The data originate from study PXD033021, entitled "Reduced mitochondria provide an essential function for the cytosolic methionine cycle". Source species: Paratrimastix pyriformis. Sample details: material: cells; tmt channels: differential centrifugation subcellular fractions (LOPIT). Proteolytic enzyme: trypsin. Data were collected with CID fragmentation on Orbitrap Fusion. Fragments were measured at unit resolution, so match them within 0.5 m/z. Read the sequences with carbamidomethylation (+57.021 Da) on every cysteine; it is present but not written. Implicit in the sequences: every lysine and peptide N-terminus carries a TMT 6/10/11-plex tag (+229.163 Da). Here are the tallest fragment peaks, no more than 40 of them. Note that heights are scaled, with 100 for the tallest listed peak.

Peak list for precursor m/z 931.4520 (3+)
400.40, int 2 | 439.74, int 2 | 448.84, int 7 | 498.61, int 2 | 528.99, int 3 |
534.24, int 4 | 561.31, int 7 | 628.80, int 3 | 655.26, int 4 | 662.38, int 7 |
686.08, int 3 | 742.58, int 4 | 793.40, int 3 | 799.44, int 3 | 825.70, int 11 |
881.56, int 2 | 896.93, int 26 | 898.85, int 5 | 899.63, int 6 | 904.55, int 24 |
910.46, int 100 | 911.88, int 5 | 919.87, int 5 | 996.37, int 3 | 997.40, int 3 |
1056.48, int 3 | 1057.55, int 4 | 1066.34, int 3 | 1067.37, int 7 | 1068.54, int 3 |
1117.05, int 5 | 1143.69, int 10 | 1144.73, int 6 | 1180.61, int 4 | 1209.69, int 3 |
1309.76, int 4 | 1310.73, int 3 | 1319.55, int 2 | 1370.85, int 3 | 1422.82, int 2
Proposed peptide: M[Oxidation]AECGSDALELNLSCPHTGQK
Probability: 99%
Molecular formula: C109[13C]8H192N30[15N]2O40S3
Calculated monoisotopic mass: 2791.3345 Da
Mass error: -0.1 ppm
Explained intensity: 27%
Backbone bonds with an ion: 11 of 20
Protein's organism: Paratrimastix pyriformis
Peak assignments: 825.70 [b13++], 1143.69 [y8], 561.31 [y3], 662.38 [y4], 448.84 [y6++], 1067.37 [b8], 1144.73 [y8 13C], 742.58 [y11++], 655.26 [b10++], 1180.61 [b9], 1056.48 [y7], 996.37 [b7], 1068.54 [b8 13C], 799.44 [y5], 628.80 [y9++], 400.40 [y5++]